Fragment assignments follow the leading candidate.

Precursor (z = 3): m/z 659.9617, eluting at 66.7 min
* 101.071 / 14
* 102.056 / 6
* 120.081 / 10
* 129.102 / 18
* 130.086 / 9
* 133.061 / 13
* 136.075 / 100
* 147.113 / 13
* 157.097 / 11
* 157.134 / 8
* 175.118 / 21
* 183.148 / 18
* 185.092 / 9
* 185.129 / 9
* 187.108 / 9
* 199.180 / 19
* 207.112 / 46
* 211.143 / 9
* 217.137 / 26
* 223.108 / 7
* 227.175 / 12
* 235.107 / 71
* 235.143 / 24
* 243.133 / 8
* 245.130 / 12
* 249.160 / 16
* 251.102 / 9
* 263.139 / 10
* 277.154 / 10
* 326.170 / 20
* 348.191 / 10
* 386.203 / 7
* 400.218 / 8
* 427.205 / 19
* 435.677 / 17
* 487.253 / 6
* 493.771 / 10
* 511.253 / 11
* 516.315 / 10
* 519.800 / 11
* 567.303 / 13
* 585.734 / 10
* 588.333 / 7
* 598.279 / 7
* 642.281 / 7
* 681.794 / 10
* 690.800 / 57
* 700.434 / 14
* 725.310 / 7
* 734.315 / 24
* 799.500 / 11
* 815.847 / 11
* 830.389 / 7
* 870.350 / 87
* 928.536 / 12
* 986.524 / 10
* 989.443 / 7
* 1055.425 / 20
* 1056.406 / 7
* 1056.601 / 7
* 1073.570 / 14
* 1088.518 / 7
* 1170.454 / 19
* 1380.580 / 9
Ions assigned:
imm Q	101.071
imm Y	136.075
SP-CO internal	157.097
AI-CO internal	157.134
y1+	175.118
PL-CO internal	183.148
SP internal	185.092
AI internal	185.129
a2+	207.112
PL internal	211.143
YS-CO internal	223.108
b2+	235.107
IY-CO internal	249.160
YS internal	251.102
IY internal	277.154
PLD internal	326.170
b3+	348.191
y3+	427.205
y7++	435.677
b4+	511.253
y10++	585.734
b5+	598.279
y11++	642.281
y12-H2O++	681.794
y12++	690.800
y13-H2O++	725.310
y13++	734.315
y14++	815.847
y7+	870.350
parent++	989.443
y9+	1055.425
y10+	1170.454
y12+	1380.580
Potential peptides:
1) YAIYSPLDGQPC[+57.0215]ADHDR	0.99
Mods: carbamidomethylation on C12 | Theoretical neutral mass: 1976.8687 Da | Intensity explained: 67% | Backbone bonds with an ion: 10 of 16 | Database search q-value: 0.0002 | Neutral mass: 1976.863 Da | Order not fixed by the main ion series: Y1-A2, G9-Q10, P11-D14, H15-D16
Another precursor seems to contribute: YVQEVALLQQK (2+, m/z 659.87): y1+ 147.113, b2+ 263.139, y4+ 516.315, y6+ 700.434, y7+ 799.500, y9+ 1056.601

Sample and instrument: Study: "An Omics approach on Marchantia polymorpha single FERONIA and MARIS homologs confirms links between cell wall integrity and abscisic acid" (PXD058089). This sample is of Marchantia polymorpha origin. Sample details: run type: fraction series; material: thallus with rhizoids; pooled conditions: Tak-1, Tak-2, Mpfer-1, Mpmri-1; extract: strong cation exchange fractionation; fraction: SCX fraction 6. The peptides result from digestion with trypsin. Fragment spectra were generated by HCD and measured on Q Exactive Plus.